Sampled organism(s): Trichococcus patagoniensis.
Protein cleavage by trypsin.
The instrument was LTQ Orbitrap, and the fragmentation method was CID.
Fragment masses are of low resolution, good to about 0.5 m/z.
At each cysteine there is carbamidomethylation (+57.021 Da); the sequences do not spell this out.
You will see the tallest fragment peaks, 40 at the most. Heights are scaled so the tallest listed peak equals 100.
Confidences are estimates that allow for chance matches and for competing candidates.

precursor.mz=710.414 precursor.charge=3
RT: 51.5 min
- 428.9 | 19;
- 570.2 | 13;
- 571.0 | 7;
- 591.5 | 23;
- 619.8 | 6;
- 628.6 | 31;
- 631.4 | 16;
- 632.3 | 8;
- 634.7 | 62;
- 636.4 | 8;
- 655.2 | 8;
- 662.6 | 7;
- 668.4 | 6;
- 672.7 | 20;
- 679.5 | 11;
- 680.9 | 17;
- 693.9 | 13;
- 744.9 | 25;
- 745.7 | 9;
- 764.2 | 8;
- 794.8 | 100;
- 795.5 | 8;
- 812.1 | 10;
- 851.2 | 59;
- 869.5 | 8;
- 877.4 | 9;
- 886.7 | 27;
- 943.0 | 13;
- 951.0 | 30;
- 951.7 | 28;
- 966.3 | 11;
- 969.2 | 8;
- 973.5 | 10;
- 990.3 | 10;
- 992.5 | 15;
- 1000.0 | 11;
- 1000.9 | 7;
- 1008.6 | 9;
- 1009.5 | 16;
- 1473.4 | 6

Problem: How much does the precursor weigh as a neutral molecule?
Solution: The m/z less the proton mass (1.00728), all multiplied by 3, is 2128.220 Da.

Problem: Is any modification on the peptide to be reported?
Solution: Modifications to report: none.

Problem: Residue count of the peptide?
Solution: Its length is 18 residues.

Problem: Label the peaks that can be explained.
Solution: y5 at 636.4 | y6 at 764.2 | y7 at 877.4 | y10^2 at 631.4 | y11^2 at 680.9 | y12^2 at 744.9 | y13^2 at 794.8 | y14^2 at 851.2 | y15^2 at 886.7 | y15^3 at 591.5 | y16^2 at 951.0 | y16^3 at 634.7 | y17^2 at 1008.6 | b10^2 at 570.2 | b14^2 at 812.1 | b17^2 at 992.5 | y8-17 at 973.5 | b16^3 or y16-18^3 at 628.6 | y17-17^2 or y17-18^2 at 1000.0

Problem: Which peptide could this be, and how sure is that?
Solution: IDEAIVKVRDILQEFNVK
Assignment confidence: 90%